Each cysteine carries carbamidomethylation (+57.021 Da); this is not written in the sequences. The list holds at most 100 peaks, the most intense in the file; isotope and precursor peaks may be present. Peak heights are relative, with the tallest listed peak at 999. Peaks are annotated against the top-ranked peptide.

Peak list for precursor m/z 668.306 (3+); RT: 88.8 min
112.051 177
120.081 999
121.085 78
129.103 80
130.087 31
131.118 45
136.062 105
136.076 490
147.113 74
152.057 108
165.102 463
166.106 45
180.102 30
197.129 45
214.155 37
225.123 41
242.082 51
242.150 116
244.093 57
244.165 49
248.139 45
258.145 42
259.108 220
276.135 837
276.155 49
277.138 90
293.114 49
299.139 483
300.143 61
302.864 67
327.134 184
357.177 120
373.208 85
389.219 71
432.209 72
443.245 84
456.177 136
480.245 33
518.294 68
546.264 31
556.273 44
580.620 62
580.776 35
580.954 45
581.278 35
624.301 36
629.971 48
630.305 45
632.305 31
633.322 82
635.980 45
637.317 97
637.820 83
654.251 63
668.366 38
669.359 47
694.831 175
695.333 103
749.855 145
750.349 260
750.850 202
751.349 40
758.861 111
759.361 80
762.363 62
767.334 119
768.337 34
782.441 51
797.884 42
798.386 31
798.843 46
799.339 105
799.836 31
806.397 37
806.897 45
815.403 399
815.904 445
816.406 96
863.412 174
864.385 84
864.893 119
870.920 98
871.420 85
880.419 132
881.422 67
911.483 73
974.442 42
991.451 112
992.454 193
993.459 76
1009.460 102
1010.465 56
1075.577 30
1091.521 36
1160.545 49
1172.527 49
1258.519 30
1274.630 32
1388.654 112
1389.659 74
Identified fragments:
- 147.11: y(1)
- 276.16: y(2)
- 518.29: y(4)
- 633.32: y(5)
- 762.36: y(6)
- 863.41: y(7)
- 432.21: y(7)++
- 992.45: y(8)
- 1091.52: y(9)
- 546.26: y(9)++
- 1258.52: y(10)
- 276.14: b(2)
- 389.22: b(3)
- 632.31: b(5)
- 864.39: b(14)++
- 129.10: y(1)-H2O
- 130.09: y(1)-NH3
- 258.15: y(2)-H2O
- 974.44: y(8)-H2O
- 1160.55: y(10)-H3PO4
- 580.78: y(10)-H3PO4++
- 637.32: y(11)-H3PO4++
- 1388.65: y(12)-H3PO4
- 694.83: y(12)-H3PO4++
- 758.86: y(13)-H3PO4++
- 798.84: y(13)-H2O++
- 799.34: y(13)-NH3++
- 259.11: b(2)-NH3
- 248.14: a(2)
- 214.16: internal QI-CO
- 242.15: internal QI
- 244.09: internal QD
- 357.18: internal IQD
- 120.08: immonium F
- 121.09: immonium F M+1
- 277.14: b(2) M+1
- 581.28: y(10)-H3PO4++ M+1
- 637.82: y(11)-H3PO4++ M+1
- 695.33: y(12)-H3PO4++ M+1
- 759.36: y(13)-H3PO4++ M+1
- 799.84: y(13)-NH3++ M+1
- 864.89: b(14)++ M+1
- 993.46: y(8) M+1
- 1389.66: y(12)-H3PO4 M+1
Candidate sequences:
- FQIQDIS(+79.97)VETEDNKEK | 0.99
PTMs: phosphorylation on S7 | Bond coverage: 12 of 15 | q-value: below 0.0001

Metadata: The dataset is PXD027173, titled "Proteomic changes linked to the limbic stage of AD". The sample is from Homo sapiens. Recorded for this sample: material: brain tissue, entorhinal cortex; clinical group: Alzheimer's disease (Braak stage III-IV); extract: Fe(III)-IMAC phosphopeptide enrichment. The proteins were cleaved with trypsin. The fragmentation method was HCD, and the measurements were made on Q Exactive HF.